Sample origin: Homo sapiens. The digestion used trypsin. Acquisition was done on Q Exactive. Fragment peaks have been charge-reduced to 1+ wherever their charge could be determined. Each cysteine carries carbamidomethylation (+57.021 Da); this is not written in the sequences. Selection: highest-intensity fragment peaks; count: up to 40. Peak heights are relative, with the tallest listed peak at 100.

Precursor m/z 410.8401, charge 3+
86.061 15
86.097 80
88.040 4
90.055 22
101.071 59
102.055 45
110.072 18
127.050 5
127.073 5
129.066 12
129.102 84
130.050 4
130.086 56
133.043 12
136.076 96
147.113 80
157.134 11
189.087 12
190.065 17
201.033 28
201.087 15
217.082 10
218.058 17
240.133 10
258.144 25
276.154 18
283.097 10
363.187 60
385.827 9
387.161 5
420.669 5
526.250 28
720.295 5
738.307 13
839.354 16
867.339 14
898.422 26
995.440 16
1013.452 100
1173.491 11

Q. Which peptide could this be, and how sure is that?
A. GCDRDTYSEK (0.98)

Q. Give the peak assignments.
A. 147.113 -> y1, 276.154 -> y2, 363.187 -> y3, 526.250 -> y4, 898.422 -> y7, 1013.452 -> y8, 1173.491 -> y9, 218.058 -> b2, 129.102 -> y1-H2O, 130.086 -> y1-NH3, 258.144 -> y2-H2O, 995.440 -> y8-H2O, 190.065 -> a2, 189.087 -> internal-DT-CO, 217.082 -> internal-DT, 387.161 -> internal-DRD, 88.040 -> Imm-D, 102.055 -> Imm-E, 133.043 -> Imm-C(cam), 136.076 -> Imm-Y

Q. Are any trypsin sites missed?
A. No cut occurred after R4, so the count is 1.

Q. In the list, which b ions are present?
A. b2.